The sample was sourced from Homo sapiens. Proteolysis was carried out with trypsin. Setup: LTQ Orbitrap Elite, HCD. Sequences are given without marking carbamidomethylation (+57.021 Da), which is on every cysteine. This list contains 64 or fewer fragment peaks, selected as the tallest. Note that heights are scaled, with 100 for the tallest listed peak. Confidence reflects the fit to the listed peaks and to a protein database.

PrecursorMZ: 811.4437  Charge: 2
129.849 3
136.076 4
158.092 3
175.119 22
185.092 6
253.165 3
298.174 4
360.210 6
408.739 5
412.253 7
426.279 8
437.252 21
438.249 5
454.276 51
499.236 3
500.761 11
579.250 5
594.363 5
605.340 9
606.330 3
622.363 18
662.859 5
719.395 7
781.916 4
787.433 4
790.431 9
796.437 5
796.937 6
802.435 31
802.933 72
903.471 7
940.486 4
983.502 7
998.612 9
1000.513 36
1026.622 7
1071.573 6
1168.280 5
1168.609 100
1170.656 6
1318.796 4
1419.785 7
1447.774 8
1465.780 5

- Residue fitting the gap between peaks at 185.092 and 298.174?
  That is a gap of 113.082, so it matches leucine or isoleucine (L/I) (residue mass 113.084).

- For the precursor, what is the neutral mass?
  First m/z − 1.00728, then × 2: 1620.873 Da.

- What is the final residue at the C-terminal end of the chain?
  Arginine (R).

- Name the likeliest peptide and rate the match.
    PSLRPAPPPISGGGYR (prob. 99%)

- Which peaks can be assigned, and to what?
  y12+	1168.609
precursor-NH3++	802.933
b4+	454.276
y10+	1000.513
precursor-H2O++	802.435
y1+	175.119
b4-NH3+	437.252
b6+	622.363
y10++	500.761
a10+	998.612
b6-NH3+	605.340
b15+	1447.774
a4+	426.279
y10-NH3+	983.502
y9+	903.471
b10+	1026.622
y14++	719.395
y14-H2O+	1419.785
b2+	185.092
y11+	1071.573
b12+	1170.656
y13++	662.859
y6-NH3+	579.250
b8++	408.739
Y immonium	136.076
b3+	298.174
y1-NH3+	158.092

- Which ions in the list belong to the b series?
  b2, b3, b4, b6, b8, b10, b12 and b15.